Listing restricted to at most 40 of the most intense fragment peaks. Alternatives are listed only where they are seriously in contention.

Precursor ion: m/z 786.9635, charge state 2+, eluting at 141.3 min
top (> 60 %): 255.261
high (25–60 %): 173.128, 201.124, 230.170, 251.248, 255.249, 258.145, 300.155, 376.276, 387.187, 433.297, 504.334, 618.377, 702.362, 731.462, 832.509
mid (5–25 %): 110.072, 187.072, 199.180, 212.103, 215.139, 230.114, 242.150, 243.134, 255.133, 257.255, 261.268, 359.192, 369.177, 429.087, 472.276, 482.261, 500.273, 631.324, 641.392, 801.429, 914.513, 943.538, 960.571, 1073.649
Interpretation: SLGELIQTLNAGK(tmt) (0.99)
Modifications: a TMT 6/10/11-plex tag on K13
Chemical formula: C66[13C]4H122N17[15N]O22
Explained intensity: 63%
Cleavages seen: 11 of 12
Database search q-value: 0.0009
Source protein: Triosephosphate isomerase (A0A3Q2DJX4)
Location: 19-31
Organism: Cyprinodon variegatus
Precursor neutral mass: 1571.912 Da
Stretches of unproven order: S1-L2
What each peak is: 376.276 -> y1 +K(tmt), 433.297 -> y2 +G, 504.334 -> y3 +A, 618.377 -> y4 +N, 731.462 -> y5 +L, 832.509 -> y6 +T, 960.571 -> y7 +Q, 1073.649 -> y8 +I, 201.124 -> b2 +SL, 258.145 -> b3 +G, 387.187 -> b4 +E, 500.273 -> b5 +L, 943.538 -> y7-NH3, 472.276 -> y7-NH3 2+, 369.177 -> b4-H2O, 482.261 -> b5-H2O, 173.128 -> a2, 359.192 -> a4, 187.072 -> GE internal, 212.103 -> QT-H2O internal, 215.139 -> TL internal, 230.114 -> QT internal, 242.150 -> IQ internal, 243.134 -> EL internal, 300.155 -> LGE internal, 230.170 -> tag ion

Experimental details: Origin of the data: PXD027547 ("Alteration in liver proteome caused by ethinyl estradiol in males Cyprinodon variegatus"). The sample originates from Cyprinodon variegatus. The sample: run type: fraction series; material: liver; sex: male; TMT mix: 5 ethinyl estradiol 100 ng/L pools and 5 solvent control (DMSO) pools; time: 7 days exposure. The digest was prepared with trypsin. The measurements were made on LTQ Orbitrap Elite.